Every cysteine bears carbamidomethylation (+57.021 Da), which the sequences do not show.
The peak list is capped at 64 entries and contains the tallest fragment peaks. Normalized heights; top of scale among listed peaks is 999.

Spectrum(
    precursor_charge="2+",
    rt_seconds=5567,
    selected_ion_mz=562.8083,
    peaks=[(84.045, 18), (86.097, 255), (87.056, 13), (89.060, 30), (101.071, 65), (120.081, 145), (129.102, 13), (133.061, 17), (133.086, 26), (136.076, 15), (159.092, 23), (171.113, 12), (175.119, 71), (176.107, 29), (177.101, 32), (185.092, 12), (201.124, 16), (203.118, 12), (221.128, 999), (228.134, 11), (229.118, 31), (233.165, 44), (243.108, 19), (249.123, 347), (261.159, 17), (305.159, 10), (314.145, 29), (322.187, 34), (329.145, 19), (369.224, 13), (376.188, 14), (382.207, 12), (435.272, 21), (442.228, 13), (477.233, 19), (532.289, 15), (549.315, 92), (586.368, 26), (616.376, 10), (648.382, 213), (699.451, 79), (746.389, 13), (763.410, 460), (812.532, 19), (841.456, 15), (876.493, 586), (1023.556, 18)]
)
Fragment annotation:
175.119 y1 +R
322.187 y2 +F
435.272 y3 +L
549.315 y4 +N
648.382 y5 +V
763.410 y6 +D
382.207 y6(2+)
876.493 y7 +I
1023.556 y8 +F
249.123 b2 +TF
477.233 b4 +ID
305.159 y2-NH3
532.289 y4-NH3
746.389 y6-NH3
221.128 a2
201.124 int ID-CO
228.134 int NL
229.118 int ID
233.165 int FI-CO
261.159 int FI
329.145 int DVN
376.188 int FID
442.228 int IDVN
86.097 imm. L/I
87.056 imm. N
120.081 imm. F
Match: TFIDVNLFR
Estimated probability: 99%
Other possibilities: none in contention
Modifications: none; Theoretical neutral mass: 1123.6026 Da; Mass error: -0.5 ppm; Matched intensity: 87%; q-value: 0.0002; Protein match: HdeA/HdeB family protein (EHO51_11260, A0A3G8M5X2); Protein positions: 61-69; Residues whose order the peaks leave open: none

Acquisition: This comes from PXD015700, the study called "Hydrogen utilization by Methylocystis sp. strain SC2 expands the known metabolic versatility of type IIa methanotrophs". The sample material stems from Methylocystis hydrogenophila. Experimental condition: strain: SC2; material: cells. enzyme=trypsin. Data acquired on Q Exactive.